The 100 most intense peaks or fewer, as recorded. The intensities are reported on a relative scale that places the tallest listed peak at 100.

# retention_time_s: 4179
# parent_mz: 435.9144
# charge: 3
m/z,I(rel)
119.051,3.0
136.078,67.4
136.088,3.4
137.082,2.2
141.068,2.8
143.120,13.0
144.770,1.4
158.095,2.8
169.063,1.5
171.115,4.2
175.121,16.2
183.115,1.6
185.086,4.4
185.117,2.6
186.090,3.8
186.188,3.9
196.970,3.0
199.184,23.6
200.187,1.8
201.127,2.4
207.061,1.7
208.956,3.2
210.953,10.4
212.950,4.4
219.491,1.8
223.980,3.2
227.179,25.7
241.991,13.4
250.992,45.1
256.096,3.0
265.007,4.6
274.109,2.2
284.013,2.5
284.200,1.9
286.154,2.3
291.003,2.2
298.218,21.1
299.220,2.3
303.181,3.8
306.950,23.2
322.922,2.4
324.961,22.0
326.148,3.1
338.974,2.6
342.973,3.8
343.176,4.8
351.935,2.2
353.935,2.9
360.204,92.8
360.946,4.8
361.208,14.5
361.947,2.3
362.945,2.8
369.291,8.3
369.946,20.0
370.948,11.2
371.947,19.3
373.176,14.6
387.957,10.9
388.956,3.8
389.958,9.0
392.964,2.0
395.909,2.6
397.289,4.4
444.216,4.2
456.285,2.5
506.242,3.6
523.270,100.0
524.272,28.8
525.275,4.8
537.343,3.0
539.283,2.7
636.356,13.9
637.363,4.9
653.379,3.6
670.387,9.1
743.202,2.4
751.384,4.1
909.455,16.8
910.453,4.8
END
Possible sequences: {"LLAVGTDLYGQR": 0.99}
Calculated mass: 1304.7089 Da
Share of listed intensity explained: 65%
Backbone bonds with an ion: 9 of 11
From protein: Glucose-fructose oxidoreductase domain-containing protein 1 (GFOD1, Q9NXC2)
Location: 258-269
Species: Homo sapiens
Measured neutral mass: 1304.721 Da
Ions assigned: 136.078 is Y immonium, 137.082 is Y immonium isotope, 143.120 is AV-28 internal, 158.095 is y1-17, 171.115 is AV internal, 175.121 is y1, 186.090 is GQ internal, 199.184 is a2, 200.187 is a2 isotope, 227.179 is b2, 256.096 is GTD-18 internal, 274.109 is GTD internal, 284.200 is LAV internal, 286.154 is y2-17, 298.218 is b3, 299.220 is b3 isotope, 303.181 is y2, 343.176 is y3-17, 360.204 is y3, 361.208 is y3 isotope, 369.291 is a4, 373.176 is VGTD internal, 397.289 is b4, 506.242 is y4-17, 523.270 is y4, 524.272 is y4 isotope, 525.275 is y4 2nd isotope, 537.343 is b6-18, 636.356 is y5, 637.363 is y5 isotope, 670.387 is b7, 751.384 is y6, 909.455 is y8, 910.453 is y8 isotope

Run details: The analysed material came from Homo sapiens. Peptides were produced with trypsin as the protease. Fragmentation mode: HCD.